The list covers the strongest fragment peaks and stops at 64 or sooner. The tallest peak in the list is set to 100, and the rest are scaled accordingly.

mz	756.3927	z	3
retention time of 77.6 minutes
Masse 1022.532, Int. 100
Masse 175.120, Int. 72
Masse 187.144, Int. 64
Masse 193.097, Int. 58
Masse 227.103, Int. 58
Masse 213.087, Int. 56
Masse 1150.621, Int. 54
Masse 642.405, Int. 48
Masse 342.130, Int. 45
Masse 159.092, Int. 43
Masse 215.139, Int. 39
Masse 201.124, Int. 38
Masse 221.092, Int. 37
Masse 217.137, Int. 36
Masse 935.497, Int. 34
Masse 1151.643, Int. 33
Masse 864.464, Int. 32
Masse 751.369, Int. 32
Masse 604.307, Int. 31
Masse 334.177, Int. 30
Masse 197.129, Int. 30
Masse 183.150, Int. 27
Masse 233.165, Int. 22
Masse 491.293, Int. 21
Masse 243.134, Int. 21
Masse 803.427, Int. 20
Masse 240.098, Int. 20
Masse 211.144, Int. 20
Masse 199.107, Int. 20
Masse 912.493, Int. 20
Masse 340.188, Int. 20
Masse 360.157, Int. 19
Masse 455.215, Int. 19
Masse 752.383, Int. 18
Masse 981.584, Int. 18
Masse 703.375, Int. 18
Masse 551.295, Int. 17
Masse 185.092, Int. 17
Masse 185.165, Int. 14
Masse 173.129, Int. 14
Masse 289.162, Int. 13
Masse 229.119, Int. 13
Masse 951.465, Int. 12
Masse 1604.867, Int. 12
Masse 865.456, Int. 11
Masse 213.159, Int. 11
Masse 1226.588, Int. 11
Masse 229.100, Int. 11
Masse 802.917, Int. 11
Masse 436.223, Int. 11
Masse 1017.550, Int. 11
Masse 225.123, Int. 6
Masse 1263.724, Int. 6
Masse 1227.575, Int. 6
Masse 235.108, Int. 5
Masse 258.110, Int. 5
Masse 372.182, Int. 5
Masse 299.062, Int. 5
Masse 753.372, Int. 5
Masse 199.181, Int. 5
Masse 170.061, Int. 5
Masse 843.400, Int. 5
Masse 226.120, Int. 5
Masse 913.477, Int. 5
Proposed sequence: GYIVETPDELKSALAESFAAR
Estimated confidence: 99%
Other contenders: none
Modifications: none
Elemental formula: C101H159N25O34
Calculated monoisotopic mass: 2266.1481 Da
Share of listed intensity explained: 36%
Cleavages seen: 11 of 20
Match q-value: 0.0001
Precursor neutral mass: 2266.156 Da
Residues whose order the peaks leave open: G1-Y2, V4-T6, P7-E9, A15-E16, S17-A20
Annotated peaks: 175.12 y1 | 193.10 a2 | 221.09 b2 | 334.18 b3 | 342.13 internal-PDE | 455.22 internal-PDEL | 551.30 y5 | 751.37 y7 | 802.92 y15^2+ | 864.46 y8 | 935.50 y9 | 1022.53 y10 | 1150.62 y11 | 1263.72 y12

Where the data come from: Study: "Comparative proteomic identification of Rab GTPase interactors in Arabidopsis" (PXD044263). The sample derives from Arabidopsis thaliana. Recorded for this sample: strain: Col-0; material: roots; treatment: naphthyl acetic acid; dose: 5 µM; time: 3 days after treatment (17 days growth); medium: 0.3x Murashige and Skoog, 1% sucrose, liquid; extract: anti-GFP co-immunoprecipitation of crosslinked microsomes. Enzyme used for proteolysis: trypsin. Spectra from Q Exactive.